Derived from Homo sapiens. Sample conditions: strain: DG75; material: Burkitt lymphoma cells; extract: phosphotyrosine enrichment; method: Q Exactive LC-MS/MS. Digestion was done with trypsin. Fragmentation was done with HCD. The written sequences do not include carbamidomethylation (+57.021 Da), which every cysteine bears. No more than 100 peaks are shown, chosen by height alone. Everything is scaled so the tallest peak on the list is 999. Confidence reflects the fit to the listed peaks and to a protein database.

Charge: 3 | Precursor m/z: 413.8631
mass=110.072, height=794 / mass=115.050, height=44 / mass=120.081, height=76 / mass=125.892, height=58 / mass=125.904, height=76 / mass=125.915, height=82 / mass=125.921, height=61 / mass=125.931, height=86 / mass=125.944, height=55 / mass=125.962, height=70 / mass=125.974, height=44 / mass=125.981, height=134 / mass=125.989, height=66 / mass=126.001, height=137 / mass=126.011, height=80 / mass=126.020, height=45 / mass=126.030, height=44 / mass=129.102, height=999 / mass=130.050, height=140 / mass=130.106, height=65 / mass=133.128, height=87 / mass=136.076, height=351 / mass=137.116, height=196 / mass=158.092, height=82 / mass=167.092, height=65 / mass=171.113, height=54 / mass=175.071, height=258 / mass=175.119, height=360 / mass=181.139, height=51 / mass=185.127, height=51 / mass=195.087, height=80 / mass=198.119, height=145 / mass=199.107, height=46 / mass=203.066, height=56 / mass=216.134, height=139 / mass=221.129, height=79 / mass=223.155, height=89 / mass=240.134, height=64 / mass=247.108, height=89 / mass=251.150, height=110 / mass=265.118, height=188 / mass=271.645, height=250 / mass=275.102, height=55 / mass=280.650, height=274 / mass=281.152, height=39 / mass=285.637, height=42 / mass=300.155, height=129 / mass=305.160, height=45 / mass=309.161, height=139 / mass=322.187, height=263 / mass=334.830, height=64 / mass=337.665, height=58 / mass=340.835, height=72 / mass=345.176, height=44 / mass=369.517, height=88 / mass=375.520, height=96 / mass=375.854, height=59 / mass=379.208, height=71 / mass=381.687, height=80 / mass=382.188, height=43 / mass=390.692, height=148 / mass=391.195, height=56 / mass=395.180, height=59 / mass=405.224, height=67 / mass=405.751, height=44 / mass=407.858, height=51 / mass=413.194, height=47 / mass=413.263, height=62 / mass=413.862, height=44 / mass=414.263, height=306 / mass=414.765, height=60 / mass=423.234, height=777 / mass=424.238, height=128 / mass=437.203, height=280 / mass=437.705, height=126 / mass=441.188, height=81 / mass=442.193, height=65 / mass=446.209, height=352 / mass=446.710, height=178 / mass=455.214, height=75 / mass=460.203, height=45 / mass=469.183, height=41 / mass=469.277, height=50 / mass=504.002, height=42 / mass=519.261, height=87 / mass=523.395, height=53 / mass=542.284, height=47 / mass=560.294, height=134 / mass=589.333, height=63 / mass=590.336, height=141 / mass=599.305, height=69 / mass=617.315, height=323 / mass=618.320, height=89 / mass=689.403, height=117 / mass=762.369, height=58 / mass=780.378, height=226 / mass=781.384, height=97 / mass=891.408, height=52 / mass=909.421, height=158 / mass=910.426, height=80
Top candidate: DSKEYGHTFR
Confidence in the match: 0.99
Mods: none
Molecular formula: C54H78N16O18
Mass error: -0.4 ppm
Intensity explained: 56%
Backbone bonds with an ion: 9 of 9
Assigned peaks:
imm(H): 110.072
y_3: 423.234
y_1: 175.119
y_7-H2O²⁺: 446.209
imm(Y): 136.076
y_5: 617.315
y_4²⁺: 280.650
y_2: 322.187
a_2: 175.071
y_4-H2O²⁺: 271.645
y_6: 780.378
y_7-H2O²⁺ M+1: 446.710
y_7: 909.421
y_6²⁺: 390.692
y_5²⁺: 309.161
internal SK: 216.134
y_4: 560.294
y_5-H2O²⁺: 300.155
y_3 M+1: 424.238
y_6 M+1: 781.384
y_9³⁺: 375.520
y_5 M+1: 618.320
y_8²⁺: 519.261
y_1-NH3: 158.092
internal GH: 195.087
y_6-H2O²⁺: 381.687
y_7 M+1: 910.426
imm(F): 120.081
y_7²⁺: 455.214
y_5-H2O: 599.305
y_3-H2O: 405.224
internal GH-CO: 167.092
y_9³⁺ M+1: 375.854
y_6-H2O: 762.369
y_6²⁺ M+1: 391.195
b_2: 203.066
y_7-H2O: 891.408
prec-H2O³⁺: 407.858
y_4-H2O: 542.284
y_2-NH3: 305.160
b_4: 460.203
prec³⁺: 413.862
internal SKE: 345.176
y_6-H2O²⁺ M+1: 382.188
y_4²⁺ M+1: 281.152